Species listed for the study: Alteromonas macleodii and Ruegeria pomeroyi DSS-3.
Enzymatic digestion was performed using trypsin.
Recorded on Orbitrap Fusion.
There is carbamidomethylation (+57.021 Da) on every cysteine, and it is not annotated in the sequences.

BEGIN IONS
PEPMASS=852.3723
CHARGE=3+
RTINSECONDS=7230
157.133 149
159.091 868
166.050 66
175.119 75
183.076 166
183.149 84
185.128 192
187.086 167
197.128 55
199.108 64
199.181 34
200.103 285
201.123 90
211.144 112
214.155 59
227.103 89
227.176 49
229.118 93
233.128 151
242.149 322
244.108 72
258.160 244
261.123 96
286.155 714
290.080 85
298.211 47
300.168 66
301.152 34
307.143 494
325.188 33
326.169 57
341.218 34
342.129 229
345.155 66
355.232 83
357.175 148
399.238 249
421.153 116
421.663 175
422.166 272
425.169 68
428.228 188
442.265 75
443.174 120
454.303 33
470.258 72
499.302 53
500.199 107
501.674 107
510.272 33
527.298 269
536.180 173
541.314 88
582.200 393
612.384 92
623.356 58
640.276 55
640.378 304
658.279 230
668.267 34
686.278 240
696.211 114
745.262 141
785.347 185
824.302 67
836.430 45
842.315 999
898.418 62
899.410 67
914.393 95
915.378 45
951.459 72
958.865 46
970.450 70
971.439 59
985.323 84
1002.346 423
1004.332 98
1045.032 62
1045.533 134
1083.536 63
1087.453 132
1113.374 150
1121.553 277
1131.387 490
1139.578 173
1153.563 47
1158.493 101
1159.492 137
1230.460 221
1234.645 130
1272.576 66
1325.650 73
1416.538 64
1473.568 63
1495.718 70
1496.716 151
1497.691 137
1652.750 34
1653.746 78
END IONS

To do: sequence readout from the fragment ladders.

For precursor m/z 852.3723 and charge 3+: neutral mass 2554.095 Da.

The y ions, taken from the C-terminus, build up from water plus a proton (19.018):
y2 307.143: +288.125 = a gap that could be C(+57.02) + K
y3 422.166: +115.023 = D
y4 582.200: +160.034 = C(+57.02)
y5 745.262: +163.062 = Y
y6 842.315: +97.053 = P
y7 1002.346: +160.031 = C(+57.02)
y8 1131.387: +129.041 = E
y9 1230.460: +99.073 = V
y10 1416.538: +186.078 = W
y11 1473.568: +57.030 = G
Last y ion to MH+: 1081.53 = a gap, left open

Reading the b ions from the N-terminus, with a proton (1.007) as the start:
b2 286.155: +285.148 = a gap that could be E + R, or V + W
b3 399.238: +113.083 = L/I
b4 527.298: +128.060 = Q
b5 640.378: +113.080 = L/I
b? 1139.578: +499.200 = a gap, left open
b? 1325.650: +186.072 = W

Given the precursor mass, the b ion at 640.378 and the y ion at 1473.568 break bonds that are 442.16 apart: a gap, left open

Result: [gap 285.148]LQL[gap 442.16]GWVECPYCD[gap 288.125], incomplete where a mass is shown. I and L are not distinguished.

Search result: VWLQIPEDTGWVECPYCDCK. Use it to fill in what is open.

VW accounts for the 285.148 gap (calc. 285.148).
PEDT accounts for the 442.16 gap (calc. 442.170).
C[Carbamidomethyl]K accounts for the 288.125 gap (calc. 288.126).
Whole peptide: calculated 2554.097 Da, measured 2554.095.

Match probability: 0.99
Peaks accounted for: 307.143 y2+ | 422.166 y3+ | 582.200 y4+ | 745.262 y5+ | 842.315 y6+ | 421.663 y6++ | 1002.346 y7+ | 501.674 y7++ | 1131.387 y8+ | 1230.460 y9+ | 1416.538 y10+ | 1473.568 y11+ | 286.155 b2+ | 399.238 b3+ | 527.298 b4+ | 640.378 b5+ | 1139.578 b10+ | 1325.650 b11+ | 824.302 y6-H2O+ | 985.323 y7-NH3+ | 1113.374 y8-H2O+ | 510.272 b4-NH3+ | 623.356 b5-NH3+ | 1121.553 b10-H2O+ | 258.160 a2+ | 499.302 a4+ | 612.384 a5+ | 183.149 IP-CO internal | 199.108 PE-CO internal | 201.123 VE-CO internal | 211.144 IP internal | 214.155 LQ-CO internal | 227.103 PE internal | 229.118 VE internal | 233.128 PY-CO internal | 242.149 LQ internal | 244.108 GW internal | 261.123 PY internal | 290.080 EC internal | 300.168 WL internal | 342.129 PED internal | 345.155 TGW internal | 355.232 LQI internal | 421.153 CPY internal | 428.228 WLQ internal | 443.174 PEDT internal | 500.199 PEDTG internal | 536.180 PYCD internal | 541.314 WLQI internal | 686.278 PEDTGW internal | 696.211 PYCDC internal | 159.091 immonium W